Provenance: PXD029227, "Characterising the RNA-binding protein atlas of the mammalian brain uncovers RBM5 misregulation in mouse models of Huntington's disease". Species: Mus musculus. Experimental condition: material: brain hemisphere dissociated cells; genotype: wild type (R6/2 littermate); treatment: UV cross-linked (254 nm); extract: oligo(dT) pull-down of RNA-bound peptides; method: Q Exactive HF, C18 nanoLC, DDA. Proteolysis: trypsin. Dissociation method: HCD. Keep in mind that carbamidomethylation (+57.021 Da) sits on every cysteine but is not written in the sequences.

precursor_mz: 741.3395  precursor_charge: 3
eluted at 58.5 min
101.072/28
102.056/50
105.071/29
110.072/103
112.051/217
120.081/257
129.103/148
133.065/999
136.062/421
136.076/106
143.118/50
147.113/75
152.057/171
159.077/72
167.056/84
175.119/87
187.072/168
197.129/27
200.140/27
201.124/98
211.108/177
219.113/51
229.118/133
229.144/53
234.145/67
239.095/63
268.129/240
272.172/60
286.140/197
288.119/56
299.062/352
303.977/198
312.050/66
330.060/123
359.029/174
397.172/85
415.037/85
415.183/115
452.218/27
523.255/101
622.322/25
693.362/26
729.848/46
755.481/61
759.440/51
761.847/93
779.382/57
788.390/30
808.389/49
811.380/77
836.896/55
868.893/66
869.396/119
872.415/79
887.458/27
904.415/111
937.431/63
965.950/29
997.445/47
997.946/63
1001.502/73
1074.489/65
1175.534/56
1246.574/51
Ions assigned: 102.056 (Imm-E), 110.072 (Imm-H), 120.081 (Imm-F), 129.103 (y1-H2O), 147.113 (y1), 201.124 (a2), 211.108 (b2-H2O), 229.118 (b2), 234.145 (y2), 268.129 (b3-H2O), 286.140 (b3), 288.119 (internal TGE), 397.172 (b4-H2O), 415.183 (b4), 452.218 (y4), 523.255 (y5), 622.322 (y6), 693.362 (y7), 729.848 (y14-CH4SO++), 761.847 (y14++), 779.382 (y15-CH4SO++), 808.389 (y8), 811.380 (y15++), 836.896 (y16-CH4SO++), 868.893 (y16++), 869.396 (y16++ isotope), 872.415 (y17-CH4SO++), 904.415 (y17++), 937.431 (y9), 997.445 (y19++), 997.946 (y19++ isotope), 1074.489 (y10), 1175.534 (y11), 1246.574 (y12)
Plausible peptides:
1) (fo)-VTGEADVEFATHEDAVAAM(ox)SK	85%
Chemical formula: C93H144N24O37S | Share of listed intensity explained: 44% | Bonds covered: 17 of 20 | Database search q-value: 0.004 | Order not shown by the fragments: V1-T2, E8-F9, A18-M19